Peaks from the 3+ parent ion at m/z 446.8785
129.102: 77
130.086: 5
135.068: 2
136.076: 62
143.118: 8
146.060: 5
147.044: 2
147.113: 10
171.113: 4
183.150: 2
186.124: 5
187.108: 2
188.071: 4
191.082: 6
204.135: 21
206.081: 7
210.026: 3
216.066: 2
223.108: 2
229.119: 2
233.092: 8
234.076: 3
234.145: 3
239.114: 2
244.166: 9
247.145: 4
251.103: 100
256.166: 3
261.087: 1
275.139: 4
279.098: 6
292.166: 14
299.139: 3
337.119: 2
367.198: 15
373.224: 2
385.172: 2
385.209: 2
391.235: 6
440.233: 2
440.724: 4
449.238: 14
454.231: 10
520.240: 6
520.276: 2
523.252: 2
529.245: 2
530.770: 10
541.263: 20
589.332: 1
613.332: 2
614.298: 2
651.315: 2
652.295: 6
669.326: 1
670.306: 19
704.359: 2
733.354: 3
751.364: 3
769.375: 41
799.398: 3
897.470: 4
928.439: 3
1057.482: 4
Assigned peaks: 147.11 y1, 204.14 y2, 367.20 y3, 454.23 y4, 541.26 y5, 670.31 y6, 769.38 y7, 897.47 y8, 449.24 y8^2, 530.77 y9^2, 279.10 b2, 669.33 b5, 129.10 y1-H2O, 130.09 y1-NH3, 186.12 y2-H2O, 187.11 y2-NH3, 523.25 y5-H2O, 751.36 y7-H2O, 440.23 y8-H2O^2, 440.72 y8-NH3^2, 261.09 b2-H2O, 651.32 b5-H2O, 652.30 b5-NH3, 251.10 a2, 229.12 int VE, 292.17 int YK, 391.24 int YKV, 520.28 int YKVE, 136.08 immonium Y
Peptide call: DYYKVESSYGK [99%]
Mods: none
Chemical formula: C61H87N13O21
Calculated monoisotopic mass: 1337.6139 Da
Error: -0.2 ppm
Matched intensity: 80%
Bond coverage: 9 of 10
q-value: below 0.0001
Neutral mass: 1337.614 Da
Probably co-isolated: LGIEEGEHIESK, charge 3, m/z 447.56; its peaks: 171.11 b2, 234.15 y2, 613.33 y5, 799.40 y7, 928.44 y8, 1057.48 y9

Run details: The study covers Sulfurospirillum multivorans and Sulfurospirillum cavolei NBRC 109482. Experimental condition: material: cells; extract: crude extract, short SDS gel cleanup. The peptides result from digestion with trypsin. Instrument used: Orbitrap Fusion. Fragmentation used: HCD.